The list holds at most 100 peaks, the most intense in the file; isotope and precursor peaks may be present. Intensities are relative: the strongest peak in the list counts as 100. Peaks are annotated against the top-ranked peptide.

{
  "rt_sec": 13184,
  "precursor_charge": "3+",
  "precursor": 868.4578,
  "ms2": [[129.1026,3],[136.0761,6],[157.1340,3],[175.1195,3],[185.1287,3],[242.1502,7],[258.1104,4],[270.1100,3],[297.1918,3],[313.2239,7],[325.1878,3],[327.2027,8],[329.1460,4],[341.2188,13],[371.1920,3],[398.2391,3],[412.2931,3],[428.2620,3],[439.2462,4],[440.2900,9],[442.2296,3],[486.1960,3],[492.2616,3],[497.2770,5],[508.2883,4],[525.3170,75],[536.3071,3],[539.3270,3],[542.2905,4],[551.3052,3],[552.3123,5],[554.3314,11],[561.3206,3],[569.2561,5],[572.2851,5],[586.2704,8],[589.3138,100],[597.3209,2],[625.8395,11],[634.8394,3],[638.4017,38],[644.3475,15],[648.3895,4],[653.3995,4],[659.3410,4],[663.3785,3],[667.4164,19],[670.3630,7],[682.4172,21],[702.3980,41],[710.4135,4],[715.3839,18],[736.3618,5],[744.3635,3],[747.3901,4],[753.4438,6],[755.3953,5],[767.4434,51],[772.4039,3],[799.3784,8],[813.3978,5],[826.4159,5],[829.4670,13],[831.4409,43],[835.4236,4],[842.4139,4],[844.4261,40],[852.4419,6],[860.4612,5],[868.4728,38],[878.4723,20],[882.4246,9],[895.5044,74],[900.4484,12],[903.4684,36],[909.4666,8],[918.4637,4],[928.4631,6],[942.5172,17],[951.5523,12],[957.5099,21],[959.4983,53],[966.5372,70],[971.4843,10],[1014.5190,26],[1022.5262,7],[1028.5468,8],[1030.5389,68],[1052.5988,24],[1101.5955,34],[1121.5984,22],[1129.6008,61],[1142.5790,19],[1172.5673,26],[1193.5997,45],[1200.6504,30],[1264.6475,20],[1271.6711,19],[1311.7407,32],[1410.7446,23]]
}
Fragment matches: 175.1195 (y1 +R); 492.2616 (y4 +GLM[Oxidation]); 589.3138 (y5 +P); 702.3980 (y6 +L); 831.4409 (y7 +E); 959.4983 (y8 +Q); 1030.5389 (y9 +A); 1193.5997 (y10 +Y); 1264.6475 (y11 +A); 185.1287 (b2 +AI); 242.1502 (b3 +G); 341.2188 (b4 +V); 440.2900 (b5 +V); 554.3314 (b7 +GG); 667.4164 (b8 +L); 428.2620 (y4-CH4SO); 525.3170 (y5-CH4SO); 572.2851 (y5-NH3); 638.4017 (y6-CH4SO); 767.4434 (y7-CH4SO); 895.5044 (y8-CH4SO); 966.5372 (y9-CH4SO); 1129.6008 (y10-CH4SO); 1271.6711 (y12-CH4SO); 659.3410 (y12-H2O(2+)); 157.1340 (a2); 313.2239 (a4); 412.2931 (a5); 327.2027 (VGGL internal); 329.1460 (AQE internal); 371.1920 (QEL internal); 398.2391 (GLVQ internal); 442.2296 (AQEL internal); 136.0761 (imm(Y))
Plausible peptides:
1. AIGVVGGLVQGTSEAAYAQELPGLM[Oxidation]R (99%)
Mods: oxidation on M25 | Chemical formula: C113H187N31O37S | Error: +3.5 ppm | Explained intensity: 55% | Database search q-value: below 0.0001 | Protein: HEAT repeat-containing protein (BN1205_024070, B9PGR6) | Protein positions: 584-609 | Observed mass: 2602.352 Da | Order taken from the database: A1-I2, V9-A15, G23-M25

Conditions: The study's record names Homo sapiens and Toxoplasma gondii RH. Conditions of this sample: strain: RH AP2XII-1 mAID / AP2XI-2 mAID; material: infected human foreskin fibroblast cells; genotype: AP2XII-1 and AP2XI-2 conditional double knockdown (auxin-inducible degron); treatment: indole-3-acetic acid (AP2 depletion); time: 48 h; medium: DMEM with 10% fetal bovine serum. Protein digestion was performed with trypsin. Instrument used: Q Exactive HF.